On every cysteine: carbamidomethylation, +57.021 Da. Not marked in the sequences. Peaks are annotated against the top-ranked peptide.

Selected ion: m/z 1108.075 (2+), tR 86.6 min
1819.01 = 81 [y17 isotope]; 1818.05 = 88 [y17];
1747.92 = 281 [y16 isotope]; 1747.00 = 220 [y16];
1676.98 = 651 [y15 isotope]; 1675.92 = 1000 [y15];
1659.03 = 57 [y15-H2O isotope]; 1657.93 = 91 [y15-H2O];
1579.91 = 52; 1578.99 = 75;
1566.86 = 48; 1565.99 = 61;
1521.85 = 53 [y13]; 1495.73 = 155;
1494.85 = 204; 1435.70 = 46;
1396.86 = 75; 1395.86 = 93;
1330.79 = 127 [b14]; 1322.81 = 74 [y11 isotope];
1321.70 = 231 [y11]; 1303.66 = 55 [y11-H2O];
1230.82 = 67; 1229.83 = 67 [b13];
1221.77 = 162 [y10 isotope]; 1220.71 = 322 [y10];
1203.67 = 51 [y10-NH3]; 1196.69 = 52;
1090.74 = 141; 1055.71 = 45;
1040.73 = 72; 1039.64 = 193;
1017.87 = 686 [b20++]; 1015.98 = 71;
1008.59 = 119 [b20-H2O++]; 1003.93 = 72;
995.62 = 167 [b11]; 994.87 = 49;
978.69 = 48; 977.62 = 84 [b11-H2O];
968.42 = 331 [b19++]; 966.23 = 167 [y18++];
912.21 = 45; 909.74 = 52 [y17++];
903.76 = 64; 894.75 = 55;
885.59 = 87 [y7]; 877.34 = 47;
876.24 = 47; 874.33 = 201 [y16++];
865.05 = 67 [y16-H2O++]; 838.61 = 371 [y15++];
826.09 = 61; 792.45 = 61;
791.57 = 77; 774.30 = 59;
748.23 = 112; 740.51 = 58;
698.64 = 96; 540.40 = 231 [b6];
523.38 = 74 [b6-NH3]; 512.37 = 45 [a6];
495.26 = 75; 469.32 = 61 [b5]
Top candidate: GQVLAAPGSITPHTEFKAEVY
P(correct): 99%
Intensity explained: 72%
Protein match: Elongation factor Tu (tuf, A6QEK0)
Protein positions: 290-310
Termini: one end was not made by the enzyme

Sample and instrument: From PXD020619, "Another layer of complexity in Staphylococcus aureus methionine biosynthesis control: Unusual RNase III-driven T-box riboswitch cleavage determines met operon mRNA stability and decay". Species sampled: Staphylococcus aureus subsp. aureus str. Newman. The protein sample was treated with trypsin for digestion. MS2 fragmentation method: CID. The fragment scans are low resolution (about ±0.5 m/z).